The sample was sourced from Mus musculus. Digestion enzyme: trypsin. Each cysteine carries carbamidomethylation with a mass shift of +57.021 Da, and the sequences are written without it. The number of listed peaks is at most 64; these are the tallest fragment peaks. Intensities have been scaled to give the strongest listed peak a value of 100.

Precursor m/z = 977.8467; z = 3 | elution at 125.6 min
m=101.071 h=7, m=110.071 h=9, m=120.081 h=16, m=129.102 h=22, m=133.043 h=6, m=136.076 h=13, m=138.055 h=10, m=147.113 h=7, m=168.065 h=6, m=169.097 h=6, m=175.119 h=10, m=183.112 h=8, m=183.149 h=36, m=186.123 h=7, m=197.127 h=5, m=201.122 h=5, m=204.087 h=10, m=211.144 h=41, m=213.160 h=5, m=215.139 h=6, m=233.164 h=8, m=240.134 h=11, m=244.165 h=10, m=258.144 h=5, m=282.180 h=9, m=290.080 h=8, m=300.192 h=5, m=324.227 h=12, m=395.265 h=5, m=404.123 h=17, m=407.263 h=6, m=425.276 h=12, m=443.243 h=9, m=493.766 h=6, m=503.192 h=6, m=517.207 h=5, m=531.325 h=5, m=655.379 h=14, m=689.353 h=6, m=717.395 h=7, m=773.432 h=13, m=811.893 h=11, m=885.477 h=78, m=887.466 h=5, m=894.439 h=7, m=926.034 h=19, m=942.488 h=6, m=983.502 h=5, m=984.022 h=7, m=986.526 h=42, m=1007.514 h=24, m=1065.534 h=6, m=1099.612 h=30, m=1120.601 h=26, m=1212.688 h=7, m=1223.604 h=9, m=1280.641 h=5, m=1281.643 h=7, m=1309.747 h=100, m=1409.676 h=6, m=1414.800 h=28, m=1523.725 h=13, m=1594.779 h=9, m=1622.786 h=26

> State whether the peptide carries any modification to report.
Modifications to report: none.

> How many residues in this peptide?
It contains 28 residues.

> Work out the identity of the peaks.
175.12 y1 +R | 531.33 y5 | 717.40 y7 +GE | 885.48 y9 +PA | 443.24 y9++ | 986.53 y10 +T | 493.77 y10++ | 1099.61 y11 +I | 1212.69 y12 +I | 1309.75 y13 +P | 655.38 y13++ | 258.14 b3 +GTV | 894.44 b9 | 1007.51 b10 +I | 1120.60 b11 +I | 1280.64 b12 +C | 1409.68 b13 +E | 1523.73 b14 +N | 1622.79 b15 +V | 811.89 b15++ | 240.13 b3-H2O | 169.10 internal PA | 183.11 internal TV-H2O | 183.15 internal PI-CO | 197.13 internal VP | 201.12 internal TV | 211.14 internal PI | 213.16 internal VI | 215.14 internal IT | 290.08 internal CE | 324.23 internal PII | 404.12 internal CEN | 425.28 internal PIIT | 503.19 internal CENV | 517.21 internal ICEN | 110.07 immonium H | 133.04 immonium C(cam) | 1281.64 b12 M+1

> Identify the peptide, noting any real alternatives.
GTVIDVDHGIICENVPIITPAGEVVASR
Probability: 0.99

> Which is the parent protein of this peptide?
ATP-binding cassette sub-family D member 2 (Abcd2, Q61285), residues 470 to 497.

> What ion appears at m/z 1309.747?
m/z 1309.747 is y13: the last 13 residues (PIITPAGEVVASR), charge 1+.